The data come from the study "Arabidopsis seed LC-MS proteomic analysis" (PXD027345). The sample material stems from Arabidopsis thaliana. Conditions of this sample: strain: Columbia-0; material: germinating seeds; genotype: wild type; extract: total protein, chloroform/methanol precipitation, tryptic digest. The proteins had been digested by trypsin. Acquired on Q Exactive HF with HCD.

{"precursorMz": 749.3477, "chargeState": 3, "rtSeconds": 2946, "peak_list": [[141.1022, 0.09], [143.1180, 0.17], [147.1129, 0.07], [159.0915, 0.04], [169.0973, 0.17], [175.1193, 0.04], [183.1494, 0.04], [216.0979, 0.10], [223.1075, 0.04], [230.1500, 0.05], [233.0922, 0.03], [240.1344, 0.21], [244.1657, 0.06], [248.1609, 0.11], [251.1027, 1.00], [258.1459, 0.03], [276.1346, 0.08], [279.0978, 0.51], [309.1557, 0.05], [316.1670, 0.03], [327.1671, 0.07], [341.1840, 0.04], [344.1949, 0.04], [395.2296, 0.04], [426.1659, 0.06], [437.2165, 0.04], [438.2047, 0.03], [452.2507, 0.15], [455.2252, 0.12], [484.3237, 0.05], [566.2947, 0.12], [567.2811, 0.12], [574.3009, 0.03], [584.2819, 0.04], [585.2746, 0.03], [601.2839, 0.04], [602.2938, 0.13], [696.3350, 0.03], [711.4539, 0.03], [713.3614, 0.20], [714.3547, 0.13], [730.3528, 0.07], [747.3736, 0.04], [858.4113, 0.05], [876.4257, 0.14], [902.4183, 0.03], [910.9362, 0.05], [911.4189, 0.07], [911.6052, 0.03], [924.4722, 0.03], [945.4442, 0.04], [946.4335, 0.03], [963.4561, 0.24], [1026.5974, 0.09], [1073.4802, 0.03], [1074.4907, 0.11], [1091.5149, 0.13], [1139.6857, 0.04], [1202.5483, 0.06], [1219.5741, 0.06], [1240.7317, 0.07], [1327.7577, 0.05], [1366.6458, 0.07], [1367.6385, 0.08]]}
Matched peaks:
y1 +K	147.1129
y2 +T	248.1609
y3 +F	395.2296
y4 +G	452.2507
y5 +N	566.2947
y6 +F	713.3614
y7 +Y	876.4257
y8 +S	963.4561
y9 +Q	1091.5149
y10 +Q	1219.5741
y11 +F	1366.6458
y16²⁺	910.9362
b2 +DY	279.0978
b3 +F	426.1659
y2-H2O	230.1500
y6-NH3	696.3350
y7-H2O	858.4113
y8-H2O	945.4442
y8-NH3	946.4335
y9-NH3	1074.4907
y10-NH3	1202.5483
y10-H2O²⁺	601.2839
y16-NH3²⁺	902.4183
a2	251.1027
internal PA-CO	141.1022
internal PA	169.0973
internal SQ	216.0979
internal PAA	240.1344
internal QF	276.1346
internal FPA	316.1670
internal PAAS	327.1671
internal PAASQ	455.2252
internal PAASQF	602.2938
y11 M+1	1367.6385
Candidates, best first:
* DYFPAASQFQQSYFNGFTK	0.99
Modifications: none
Molecular formula: C106H140N24O31
Precursor error: +4.3 ppm
Backbone bonds with an ion: 13 of 18
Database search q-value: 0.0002